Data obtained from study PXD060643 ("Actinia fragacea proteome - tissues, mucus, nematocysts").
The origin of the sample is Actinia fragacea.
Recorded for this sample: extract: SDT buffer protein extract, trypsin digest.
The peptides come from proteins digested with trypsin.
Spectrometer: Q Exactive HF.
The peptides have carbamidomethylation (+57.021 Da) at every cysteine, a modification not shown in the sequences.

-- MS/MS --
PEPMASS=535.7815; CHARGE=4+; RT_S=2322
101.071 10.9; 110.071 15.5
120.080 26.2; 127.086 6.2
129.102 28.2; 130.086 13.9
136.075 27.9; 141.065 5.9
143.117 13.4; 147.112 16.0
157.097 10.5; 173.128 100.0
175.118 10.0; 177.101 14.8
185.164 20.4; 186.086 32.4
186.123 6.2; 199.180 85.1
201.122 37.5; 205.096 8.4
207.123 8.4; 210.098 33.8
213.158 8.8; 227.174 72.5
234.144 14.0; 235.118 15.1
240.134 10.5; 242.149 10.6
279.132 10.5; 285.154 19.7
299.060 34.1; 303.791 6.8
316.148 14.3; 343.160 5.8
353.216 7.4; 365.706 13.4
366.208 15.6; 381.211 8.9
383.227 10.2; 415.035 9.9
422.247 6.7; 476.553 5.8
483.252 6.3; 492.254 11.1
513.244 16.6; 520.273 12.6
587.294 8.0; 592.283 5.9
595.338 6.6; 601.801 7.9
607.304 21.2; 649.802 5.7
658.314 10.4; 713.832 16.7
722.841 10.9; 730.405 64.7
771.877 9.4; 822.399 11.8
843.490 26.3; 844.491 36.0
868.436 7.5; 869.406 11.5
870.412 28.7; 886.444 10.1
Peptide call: ANVIVTVQDVNDHKPEFSK 99%
Elemental formula: C94H150N26O31
Precursor error: +0.4 ppm
Bonds covered: 9 of 18
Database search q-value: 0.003
From protein: Protocadherin-like protein (LOC116305383, A0A6P8IZC5)
Position in protein: 864-882
Assignments:
101.071,Q immonium
110.071,H immonium
120.080,F immonium
129.102,y1-H2O+
130.086,y1-NH3+
147.112,y1+
186.086,b2+
234.144,y2+
285.154,b3+
343.160,int VQD
381.211,y3+
492.254,int HKPE
587.294,b16+++
592.283,y10-NH3++
607.304,y5+
649.802,y11-NH3++
658.314,y11++
713.832,y12-NH3++
771.877,y13++
822.399,y14++